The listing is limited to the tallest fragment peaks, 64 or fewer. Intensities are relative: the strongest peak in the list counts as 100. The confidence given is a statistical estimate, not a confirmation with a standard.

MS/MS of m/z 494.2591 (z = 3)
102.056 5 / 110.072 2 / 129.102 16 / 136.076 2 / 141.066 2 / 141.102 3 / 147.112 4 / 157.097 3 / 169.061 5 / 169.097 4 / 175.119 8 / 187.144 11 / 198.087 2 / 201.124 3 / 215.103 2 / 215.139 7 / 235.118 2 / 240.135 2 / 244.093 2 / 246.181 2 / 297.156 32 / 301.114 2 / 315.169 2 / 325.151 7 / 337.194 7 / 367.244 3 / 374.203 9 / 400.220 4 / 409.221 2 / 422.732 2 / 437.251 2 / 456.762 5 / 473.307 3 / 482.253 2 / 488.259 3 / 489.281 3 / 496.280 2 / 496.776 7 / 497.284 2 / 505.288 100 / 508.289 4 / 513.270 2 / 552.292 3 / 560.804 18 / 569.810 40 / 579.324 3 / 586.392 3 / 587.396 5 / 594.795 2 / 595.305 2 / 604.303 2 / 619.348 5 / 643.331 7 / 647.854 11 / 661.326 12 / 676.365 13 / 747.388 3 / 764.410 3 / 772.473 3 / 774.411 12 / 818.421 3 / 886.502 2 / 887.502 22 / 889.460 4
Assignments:
175.119	y1 +R
409.221	y3 +FS
643.331	y5 +PH
400.220	y6^2 +R
456.762	y7^2 +L
505.288	y8^2 +P
569.810	y9^2 +E
619.348	y10^2 +V
647.854	y11^2 +G
676.365	y12^2 +G
244.093	b3 +EGG
496.280	y8-H2O^2
496.776	y8-NH3^2
560.804	y9-H2O^2
169.061	b2-H2O
325.151	b4-H2O
102.056	a1
488.259	precursor-H2O^3
129.102	internal-GV-CO
157.097	internal-GV
235.118	internal-PH
367.244	internal-PLR
110.072	imm H
Best match: EGGVEPLRPHFSR
ID confidence: firm
Theoretical neutral mass: 1479.7583 Da; Precursor mass error: -1.9 ppm; Bonds covered: 10 of 12; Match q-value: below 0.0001
Probable co-eluting peptide: VDGQLVQVK, 2+, precursor 493.29. Ions: y1 147.112, b2 215.103, y2 246.181, y4 473.307, b5 513.270, y5 586.392, y8 886.502

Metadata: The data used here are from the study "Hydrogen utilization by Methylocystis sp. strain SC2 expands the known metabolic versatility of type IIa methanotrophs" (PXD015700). Derived from Methylocystis hydrogenophila. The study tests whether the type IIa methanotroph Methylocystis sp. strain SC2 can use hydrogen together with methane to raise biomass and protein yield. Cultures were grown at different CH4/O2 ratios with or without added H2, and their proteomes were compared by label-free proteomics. Sample conditions: strain: SC2; material: cells. The protease used was trypsin. For these measurements the instrument was Q Exactive.